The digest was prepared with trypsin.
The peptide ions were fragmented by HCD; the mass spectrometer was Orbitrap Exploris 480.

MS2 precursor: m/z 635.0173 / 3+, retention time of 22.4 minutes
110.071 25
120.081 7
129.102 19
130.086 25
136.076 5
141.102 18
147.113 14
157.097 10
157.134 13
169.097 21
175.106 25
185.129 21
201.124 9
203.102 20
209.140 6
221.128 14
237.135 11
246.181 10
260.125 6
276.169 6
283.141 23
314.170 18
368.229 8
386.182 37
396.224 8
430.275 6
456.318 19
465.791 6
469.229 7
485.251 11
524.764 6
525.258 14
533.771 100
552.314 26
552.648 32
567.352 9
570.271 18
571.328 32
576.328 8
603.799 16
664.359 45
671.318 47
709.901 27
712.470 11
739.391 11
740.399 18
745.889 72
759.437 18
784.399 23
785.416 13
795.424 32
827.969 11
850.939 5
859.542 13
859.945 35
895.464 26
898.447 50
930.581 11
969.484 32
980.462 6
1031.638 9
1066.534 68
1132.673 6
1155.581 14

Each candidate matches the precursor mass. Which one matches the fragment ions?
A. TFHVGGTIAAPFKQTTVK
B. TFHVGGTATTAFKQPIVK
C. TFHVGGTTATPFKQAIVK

TFHVGGTATTAFKQPIVK, option B. Per candidate, the matched b and y ions number 9 for A, 14 for B and 10 for C.

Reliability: 0.99
Peak assignments:
386.182,b3
552.648,y16^3 isotope
709.901,y14^2
552.314,y16^3
110.071,imm H
130.086,y1-NH3
456.318,y4
129.102,y1-H2O
759.437,y15^2
147.113,y1
221.128,a2
859.542,y7
485.251,b4
712.470,y6
930.581,y8
827.969,y16^2
246.181,y2
567.352,y5-NH3
120.081,imm F
430.275,y7^2
465.791,y8^2
1132.673,y10
Probably co-isolated: TTPANLTYMTR/2 at m/z 634.82, with b2 203.102, y2 276.169, y4 570.271, y5 671.318, y6 784.399, y7 898.447, y8 969.484, y9 1066.534